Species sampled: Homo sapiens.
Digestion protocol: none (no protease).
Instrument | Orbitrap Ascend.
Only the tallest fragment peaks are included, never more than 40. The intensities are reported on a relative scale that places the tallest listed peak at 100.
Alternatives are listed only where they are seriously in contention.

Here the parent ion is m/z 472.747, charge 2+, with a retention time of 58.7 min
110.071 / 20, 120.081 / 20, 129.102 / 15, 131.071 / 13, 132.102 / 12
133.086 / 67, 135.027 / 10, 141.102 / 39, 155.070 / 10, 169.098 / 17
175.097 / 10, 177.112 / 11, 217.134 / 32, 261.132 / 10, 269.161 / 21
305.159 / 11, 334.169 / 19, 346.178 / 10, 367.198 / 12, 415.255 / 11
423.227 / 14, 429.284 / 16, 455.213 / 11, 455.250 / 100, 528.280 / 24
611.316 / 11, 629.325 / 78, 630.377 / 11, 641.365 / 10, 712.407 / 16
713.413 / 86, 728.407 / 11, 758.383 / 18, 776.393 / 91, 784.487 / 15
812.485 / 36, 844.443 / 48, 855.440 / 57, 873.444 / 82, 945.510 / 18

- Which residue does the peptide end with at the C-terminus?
  It is leucine or isoleucine (L/I).

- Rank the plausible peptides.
  APFTSATHL 99%

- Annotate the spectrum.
  y7 = 776.393 | y8 = 873.444 | y6 = 629.325 | y8-H2O = 855.440 | a2 = 141.102 | y5 = 528.280 | y2 = 269.161 | immonium F = 120.081 | immonium H = 110.071 | y7-H2O = 758.383 | b2 = 169.098 | y1 = 132.102 | y6-H2O = 611.316 | int. PFT = 346.178

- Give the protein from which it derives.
  Brefeldin A-inhibited guanine nucleotide-exchange protein 1 (ARFGEF1, Q9Y6D6), residues 934 to 942; number of other genes with the same peptide: 1.

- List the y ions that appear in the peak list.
  y1, y2, y5, y6, y7 and y8.